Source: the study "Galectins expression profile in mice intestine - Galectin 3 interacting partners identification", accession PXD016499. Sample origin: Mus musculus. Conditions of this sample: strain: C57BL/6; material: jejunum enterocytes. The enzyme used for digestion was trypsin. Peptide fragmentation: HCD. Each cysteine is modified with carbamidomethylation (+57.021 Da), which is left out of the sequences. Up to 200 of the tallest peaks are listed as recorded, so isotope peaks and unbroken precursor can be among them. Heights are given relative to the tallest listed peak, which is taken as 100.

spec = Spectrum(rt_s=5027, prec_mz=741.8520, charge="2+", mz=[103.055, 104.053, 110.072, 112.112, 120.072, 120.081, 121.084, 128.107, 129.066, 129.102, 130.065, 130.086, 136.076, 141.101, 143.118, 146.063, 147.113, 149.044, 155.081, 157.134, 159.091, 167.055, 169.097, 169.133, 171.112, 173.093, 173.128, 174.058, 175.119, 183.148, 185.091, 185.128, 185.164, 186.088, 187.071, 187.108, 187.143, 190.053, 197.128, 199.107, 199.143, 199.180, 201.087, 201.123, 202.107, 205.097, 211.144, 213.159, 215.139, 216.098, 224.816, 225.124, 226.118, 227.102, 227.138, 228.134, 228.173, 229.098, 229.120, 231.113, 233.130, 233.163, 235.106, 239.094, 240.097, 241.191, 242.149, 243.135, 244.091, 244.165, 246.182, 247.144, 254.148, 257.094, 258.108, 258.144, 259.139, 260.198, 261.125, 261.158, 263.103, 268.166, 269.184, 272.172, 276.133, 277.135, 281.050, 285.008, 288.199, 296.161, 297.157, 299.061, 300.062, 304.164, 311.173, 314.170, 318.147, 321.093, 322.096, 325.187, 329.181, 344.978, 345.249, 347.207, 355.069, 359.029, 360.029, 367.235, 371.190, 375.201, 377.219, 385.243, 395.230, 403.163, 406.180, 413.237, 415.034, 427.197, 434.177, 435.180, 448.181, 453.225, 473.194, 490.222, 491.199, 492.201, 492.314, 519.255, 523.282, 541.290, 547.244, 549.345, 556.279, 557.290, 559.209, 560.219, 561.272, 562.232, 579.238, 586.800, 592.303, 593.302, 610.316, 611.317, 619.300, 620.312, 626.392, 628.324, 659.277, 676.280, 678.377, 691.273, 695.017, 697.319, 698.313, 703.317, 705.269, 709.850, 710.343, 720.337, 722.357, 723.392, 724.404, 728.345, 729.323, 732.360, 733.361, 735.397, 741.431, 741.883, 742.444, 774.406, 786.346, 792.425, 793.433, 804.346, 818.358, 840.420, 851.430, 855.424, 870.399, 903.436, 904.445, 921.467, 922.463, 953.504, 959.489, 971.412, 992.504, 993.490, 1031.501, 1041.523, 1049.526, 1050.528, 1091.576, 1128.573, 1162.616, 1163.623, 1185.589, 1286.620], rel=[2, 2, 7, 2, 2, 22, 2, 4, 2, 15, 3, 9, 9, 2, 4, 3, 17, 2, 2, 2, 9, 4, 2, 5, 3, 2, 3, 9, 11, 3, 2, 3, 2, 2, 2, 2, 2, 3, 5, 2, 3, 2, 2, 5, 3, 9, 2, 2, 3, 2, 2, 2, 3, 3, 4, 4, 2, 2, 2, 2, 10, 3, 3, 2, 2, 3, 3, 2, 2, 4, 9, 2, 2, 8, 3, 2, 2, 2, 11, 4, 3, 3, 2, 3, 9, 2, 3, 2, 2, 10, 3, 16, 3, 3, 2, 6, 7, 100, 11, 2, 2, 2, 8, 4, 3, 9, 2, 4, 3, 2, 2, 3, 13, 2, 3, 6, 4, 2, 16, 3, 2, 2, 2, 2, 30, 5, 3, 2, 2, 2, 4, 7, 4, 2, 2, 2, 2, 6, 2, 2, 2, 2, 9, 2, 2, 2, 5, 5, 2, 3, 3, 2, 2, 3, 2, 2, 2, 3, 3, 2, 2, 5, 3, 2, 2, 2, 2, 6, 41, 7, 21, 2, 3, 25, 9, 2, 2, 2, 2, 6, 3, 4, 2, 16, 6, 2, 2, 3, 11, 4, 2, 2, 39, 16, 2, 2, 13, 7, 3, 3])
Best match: [+42.0106]-MM[+15.9949]LGAEGGEGFVVK, 70%; alternatively [+42.0106]-M[+15.9949]MLGAEGGEGFVVK, 30%
Neutral mass: 1481.689 Da
Identified fragments, taking the likeliest candidate: 104.053 is imm(M) | 120.081 is imm(F) | 121.084 is imm(F) 13C | 129.066 is internal GA | 129.102 is y1-18 | 130.086 is y1-17 | 143.118 is internal LG-28 | 146.063 is a1 | 147.113 is y1 | 171.112 is internal LG | 173.093 is internal AE-28 | 174.058 is b1 | 187.071 is internal EG | 199.143 is internal VV | 201.087 is internal AE | 205.097 is internal GF | 233.130 is internal M[+15.9949]L-28 | 240.097 is internal GAE-18 | 242.149 is internal LGA | 244.091 is internal EGG | 246.182 is y2 | 247.144 is internal FV | 257.094 is b2-64 | 258.108 is internal GAE | 261.125 is internal M[+15.9949]L | 304.164 is internal GFV | 318.147 is internal M[+15.9949]LG | 321.093 is b2 | 322.096 is b2 13C | 345.249 is y3 | 371.190 is internal LGAE | 406.180 is a3 | 427.197 is b4-64 | 434.177 is b3 | 435.180 is b3 13C | 491.199 is b4 | 492.201 is b4 13C | 492.314 is y4 | 562.232 is b5 | 678.377 is y6 | 691.273 is b6 | 709.850 is precursor-64^2 | 735.397 is y7 | 774.406 is y8-18 | 792.425 is y8 | 793.433 is y8 13C | 921.467 is y9 | 922.463 is y9 13C | 992.504 is y10 | 1049.526 is y11 | 1050.528 is y11 13C | 1162.616 is y12 | 1163.623 is y12 13C